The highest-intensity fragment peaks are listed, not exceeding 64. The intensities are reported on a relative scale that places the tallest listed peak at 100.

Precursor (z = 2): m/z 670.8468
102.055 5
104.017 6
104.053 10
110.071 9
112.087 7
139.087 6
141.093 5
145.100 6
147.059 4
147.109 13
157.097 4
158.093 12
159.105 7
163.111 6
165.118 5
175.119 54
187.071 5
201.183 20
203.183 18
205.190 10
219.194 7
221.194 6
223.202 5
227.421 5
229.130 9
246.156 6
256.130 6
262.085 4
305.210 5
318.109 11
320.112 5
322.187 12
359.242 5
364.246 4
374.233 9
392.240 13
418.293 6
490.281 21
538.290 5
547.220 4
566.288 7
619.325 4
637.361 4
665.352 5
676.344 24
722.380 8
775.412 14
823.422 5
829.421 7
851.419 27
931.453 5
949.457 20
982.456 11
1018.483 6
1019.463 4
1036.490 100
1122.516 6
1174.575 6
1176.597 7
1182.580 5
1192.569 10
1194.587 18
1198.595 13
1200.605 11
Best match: [+304.2054]-SC[+71.0371]VGEMLAR
Assignment confidence: 90%
Elemental formula: C48[13C]7H97N16[15N]O17S2 | Calculated mass: 1339.6895 Da | Matched intensity: 44% | Precursor neutral mass: 1339.679 Da
Peak identities: y1 = 175.119, b5 = 851.419, y6 = 676.344, y4 = 490.281, y8 = 949.457, y7 = 775.412, b1 = 392.240, y1-NH3 = 158.093, int(GEM) = 318.109, b6 = 982.456, imm(M) = 104.053, y2-NH3 = 229.130, b4 = 722.380, b2 = 566.288, imm(R-NH3) = 112.087, y2 = 246.156, y8-H2O = 931.453, b3 = 665.352, a5 = 823.422, whole tag = 305.210, a2 = 538.290, y3 = 359.242, imm(E) = 102.055, a1 = 364.246, a3 = 637.361, y5 = 619.325

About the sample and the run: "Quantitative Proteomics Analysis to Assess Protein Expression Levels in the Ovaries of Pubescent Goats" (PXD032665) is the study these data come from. The biological material was derived from Capra hircus. Sample conditions: strain: Anhui white goat; material: ovary; itraq mix: prepubertal and pubertal ovaries. Proteolysis was carried out with trypsin. Measured on Q Exactive HF.